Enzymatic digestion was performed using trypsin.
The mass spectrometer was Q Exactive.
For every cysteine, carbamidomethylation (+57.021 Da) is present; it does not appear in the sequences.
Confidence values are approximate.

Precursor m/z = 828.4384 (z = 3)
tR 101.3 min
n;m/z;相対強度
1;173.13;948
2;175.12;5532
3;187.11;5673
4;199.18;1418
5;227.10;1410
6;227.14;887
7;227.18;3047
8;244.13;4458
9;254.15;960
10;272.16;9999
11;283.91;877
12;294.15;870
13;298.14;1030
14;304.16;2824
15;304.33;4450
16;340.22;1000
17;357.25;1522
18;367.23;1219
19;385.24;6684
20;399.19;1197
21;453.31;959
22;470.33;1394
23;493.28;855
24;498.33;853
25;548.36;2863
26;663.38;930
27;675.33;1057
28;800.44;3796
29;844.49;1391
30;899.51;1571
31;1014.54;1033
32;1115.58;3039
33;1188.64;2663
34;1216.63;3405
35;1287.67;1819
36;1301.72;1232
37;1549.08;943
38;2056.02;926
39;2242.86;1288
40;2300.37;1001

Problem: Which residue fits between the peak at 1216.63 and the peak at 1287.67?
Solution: The step is 71.04; alanine (A) has residue mass 71.04 and matches it.

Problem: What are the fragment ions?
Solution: 175.12 [y1 +R]; 548.36 [y4 +FLL]; 663.38 [y5 +D]; 800.44 [y6 +H]; 899.51 [y7 +V]; 1014.54 [y8 +D]; 1115.58 [y9 +T]; 1216.63 [y10 +T]; 1287.67 [y11 +A]; 272.16 [b3 +TGI]; 385.24 [b4 +L]; 498.33 [b5 +L]; 254.15 [b3-H2O]; 367.23 [b4-H2O]; 357.25 [a4]; 470.33 [a5]; 199.18 [IL-CO internal]; 227.10 [PE internal]; 227.18 [IL internal]; 298.14 [PEA internal]; 399.19 [PEAT internal]

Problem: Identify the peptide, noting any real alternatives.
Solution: TGILLLNMGGPEATTDVHDFLLR (secure, 99%)

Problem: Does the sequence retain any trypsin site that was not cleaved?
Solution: It has none.

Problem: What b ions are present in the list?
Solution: b3, b4 and b5.

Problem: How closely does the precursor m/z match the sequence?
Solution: That is an error of +1.8 ppm, since the calculated m/z is 828.4369.